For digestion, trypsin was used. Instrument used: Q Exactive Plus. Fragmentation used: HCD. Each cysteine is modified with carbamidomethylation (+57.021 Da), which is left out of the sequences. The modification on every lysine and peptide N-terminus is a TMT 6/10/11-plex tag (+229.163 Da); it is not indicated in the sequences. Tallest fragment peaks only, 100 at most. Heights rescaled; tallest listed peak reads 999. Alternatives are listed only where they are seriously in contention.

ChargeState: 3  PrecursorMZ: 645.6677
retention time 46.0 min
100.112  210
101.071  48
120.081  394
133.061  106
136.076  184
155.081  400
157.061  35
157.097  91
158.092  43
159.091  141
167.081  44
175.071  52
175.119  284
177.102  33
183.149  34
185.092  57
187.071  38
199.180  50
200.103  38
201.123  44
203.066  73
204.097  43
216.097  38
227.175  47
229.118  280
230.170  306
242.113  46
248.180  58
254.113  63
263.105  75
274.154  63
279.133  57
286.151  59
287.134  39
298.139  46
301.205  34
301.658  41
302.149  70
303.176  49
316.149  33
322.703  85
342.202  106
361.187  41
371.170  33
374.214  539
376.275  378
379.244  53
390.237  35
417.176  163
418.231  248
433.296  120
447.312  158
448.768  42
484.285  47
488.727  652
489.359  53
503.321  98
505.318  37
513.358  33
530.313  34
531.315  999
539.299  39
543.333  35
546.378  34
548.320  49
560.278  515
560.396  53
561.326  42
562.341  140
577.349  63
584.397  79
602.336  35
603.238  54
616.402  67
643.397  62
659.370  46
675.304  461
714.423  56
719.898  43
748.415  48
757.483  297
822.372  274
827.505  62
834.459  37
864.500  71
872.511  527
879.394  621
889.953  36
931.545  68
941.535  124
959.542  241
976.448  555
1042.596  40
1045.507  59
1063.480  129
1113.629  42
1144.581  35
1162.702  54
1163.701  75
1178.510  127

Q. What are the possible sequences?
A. GMILIDSPGFDADAQR
Confidence in the match: 0.99

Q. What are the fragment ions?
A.
  101.07 imm(Q)
  120.08 imm(F)
  155.08 int. PG
  157.10 int. SP-CO
  158.09 y1-NH3
  167.08 int. SP-H2O
  175.07 int. DS-CO
  175.12 y1
  185.09 int. SP
  187.07 int. DA
  199.18 int. IL-CO
  200.10 int. AQ
  201.12 int. ID-CO
  203.07 int. DS
  227.18 int. IL
  229.12 int. ID
  230.17 whole tag
  242.11 int. SPG
  263.11 int. FD
  286.15 y2-NH3
  298.14 int. IDS-H2O
  302.15 int. PGF
  303.18 y2
  316.15 int. IDS
  342.20 int. LID
  374.21 y3
  390.24 a2
  417.18 int. PGFD
  418.23 b2
  488.73 y9^2
  503.32 a3
  531.32 b3
  560.28 y5
  603.24 int. PGFDAD
  675.30 y6
  757.48 b5
  822.37 y7
  872.51 b6
  879.39 y8
  931.55 a7
  941.54 b7-H2O
  959.54 b7
  976.45 y9
  1063.48 y10
  1178.51 y11